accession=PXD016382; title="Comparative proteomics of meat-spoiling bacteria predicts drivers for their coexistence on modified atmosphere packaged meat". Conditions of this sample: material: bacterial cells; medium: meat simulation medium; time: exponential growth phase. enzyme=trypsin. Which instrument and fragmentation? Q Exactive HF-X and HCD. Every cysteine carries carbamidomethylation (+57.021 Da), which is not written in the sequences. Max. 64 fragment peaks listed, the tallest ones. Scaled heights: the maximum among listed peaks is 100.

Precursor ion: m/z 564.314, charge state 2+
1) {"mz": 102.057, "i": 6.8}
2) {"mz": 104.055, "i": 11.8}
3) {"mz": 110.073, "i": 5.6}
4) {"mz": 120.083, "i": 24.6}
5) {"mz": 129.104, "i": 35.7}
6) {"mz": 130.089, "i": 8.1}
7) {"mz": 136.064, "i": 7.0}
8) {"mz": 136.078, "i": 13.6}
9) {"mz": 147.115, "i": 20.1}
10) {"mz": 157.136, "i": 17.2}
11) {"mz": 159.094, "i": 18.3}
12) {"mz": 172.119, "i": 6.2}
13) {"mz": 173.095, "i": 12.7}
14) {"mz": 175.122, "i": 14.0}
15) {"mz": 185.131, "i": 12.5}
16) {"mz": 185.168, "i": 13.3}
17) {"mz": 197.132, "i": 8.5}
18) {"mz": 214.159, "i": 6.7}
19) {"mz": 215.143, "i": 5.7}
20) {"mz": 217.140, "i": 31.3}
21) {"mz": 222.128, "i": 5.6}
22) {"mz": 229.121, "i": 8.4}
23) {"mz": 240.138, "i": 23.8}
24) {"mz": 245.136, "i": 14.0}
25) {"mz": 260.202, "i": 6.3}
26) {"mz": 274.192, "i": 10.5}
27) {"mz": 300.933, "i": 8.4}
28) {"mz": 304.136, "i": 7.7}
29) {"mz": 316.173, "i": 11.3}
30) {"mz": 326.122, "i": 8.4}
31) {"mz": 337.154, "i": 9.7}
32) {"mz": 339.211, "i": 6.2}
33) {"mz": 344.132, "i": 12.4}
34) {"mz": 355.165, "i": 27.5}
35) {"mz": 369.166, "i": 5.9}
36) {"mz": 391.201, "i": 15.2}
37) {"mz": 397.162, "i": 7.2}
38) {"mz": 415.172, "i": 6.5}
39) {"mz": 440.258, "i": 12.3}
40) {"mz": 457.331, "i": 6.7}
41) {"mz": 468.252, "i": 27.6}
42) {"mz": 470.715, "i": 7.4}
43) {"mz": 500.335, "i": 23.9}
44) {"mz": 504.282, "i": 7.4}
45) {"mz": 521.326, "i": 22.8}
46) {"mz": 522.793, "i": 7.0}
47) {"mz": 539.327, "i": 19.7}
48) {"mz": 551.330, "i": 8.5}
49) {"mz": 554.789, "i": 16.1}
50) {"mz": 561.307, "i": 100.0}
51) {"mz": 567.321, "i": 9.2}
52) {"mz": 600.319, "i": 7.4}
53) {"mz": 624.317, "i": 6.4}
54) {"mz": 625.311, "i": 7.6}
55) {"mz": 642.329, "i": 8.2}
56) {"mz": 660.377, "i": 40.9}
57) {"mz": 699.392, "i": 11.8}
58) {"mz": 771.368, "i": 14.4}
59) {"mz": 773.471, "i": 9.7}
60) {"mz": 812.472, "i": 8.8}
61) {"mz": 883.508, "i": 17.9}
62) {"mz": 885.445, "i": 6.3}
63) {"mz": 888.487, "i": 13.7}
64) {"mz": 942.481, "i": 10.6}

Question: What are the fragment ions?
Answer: 175.122 y1 | 391.201 y3 | 504.282 y4 | 561.307 y5 | 660.377 y6 | 773.471 y7 | 888.487 y8 | 240.138 b2 | 355.165 b3 | 468.252 b4 | 567.321 b5 | 222.128 b2-H2O | 337.154 b3-H2O | 440.258 a4 | 539.327 a5 | 102.057 Imm-E

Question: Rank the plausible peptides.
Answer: (-17.03)-QKDLVGLSER
Estimated confidence: 99%

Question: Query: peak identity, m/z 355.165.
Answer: m/z 355.165, ion b3, the first 3 residues (QKD), charge 1+.

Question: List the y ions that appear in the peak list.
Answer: y1, y3, y4, y5, y6, y7 and y8.

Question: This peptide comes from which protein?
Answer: MapZ extracellular domain-containing protein (BTBSAS_10020, A0A2X0QWI5, Brochothrix thermosphacta), residues 206 to 215.

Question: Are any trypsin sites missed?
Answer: 1 missed, following K2.